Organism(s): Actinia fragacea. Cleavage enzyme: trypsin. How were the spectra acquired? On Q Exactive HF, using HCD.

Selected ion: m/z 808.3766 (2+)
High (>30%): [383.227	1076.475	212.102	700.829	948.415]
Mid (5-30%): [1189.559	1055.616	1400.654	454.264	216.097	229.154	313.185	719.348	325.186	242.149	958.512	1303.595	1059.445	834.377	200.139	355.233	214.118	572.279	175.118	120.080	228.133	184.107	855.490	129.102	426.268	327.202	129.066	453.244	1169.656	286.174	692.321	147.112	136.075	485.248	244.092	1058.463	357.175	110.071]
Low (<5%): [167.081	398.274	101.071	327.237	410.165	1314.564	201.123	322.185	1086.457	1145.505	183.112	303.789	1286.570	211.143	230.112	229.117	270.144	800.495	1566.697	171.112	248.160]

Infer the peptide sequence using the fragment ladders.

Precursor m/z 808.3766, charge 2+, neutral mass 1614.739 Da.

y ladder as read from the C-terminus, with water plus a proton (19.018) as the base:
y1 175.118: +156.100 = R
y2 322.185: +147.067 = F
y3 485.248: +163.063 = Y
y4 572.279: +87.031 = S
y5 719.348: +147.069 = F
y6 834.377: +115.029 = D
y7 948.415: +114.038 = N
y8 1076.475: +128.060 = Q
y9 1189.559: +113.084 = L/I
y10 1303.595: +114.036 = N
y11 1400.654: +97.059 = P
The gap from the last y ion to the whole peptide (MH+) is 215.09, which corresponds to a gap that fits N + T, or Q + S (order open)

The steps fix [gap 215.09]PNLQNDFSYFR, where a mass stands for residues that they leave open. Mass does not tell L from I, so L stands for either.

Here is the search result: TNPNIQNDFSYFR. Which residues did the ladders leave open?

The gap of 215.09 is TN, calculated 215.091.
Its calculated mass is 1614.743 Da, and the precursor gives 1614.739.

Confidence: near certain
Fragment matches: {"imm(Q)": 101.071, "imm(F)": 120.080, "imm(Y)": 136.075, "y1": 175.118, "b2": 216.097, "y2": 322.185, "PNI internal": 325.186, "b4-NH3": 410.165, "PNIQ internal": 453.244, "y3": 485.248, "y4": 572.279, "y11-NH3++": 692.321, "y11++": 700.829, "y5": 719.348, "y6": 834.377, "y7": 948.415, "y8-H2O": 1058.463, "y8-NH3": 1059.445, "y8": 1076.475, "y9": 1189.559, "y10-NH3": 1286.570, "y10": 1303.595, "y11": 1400.654}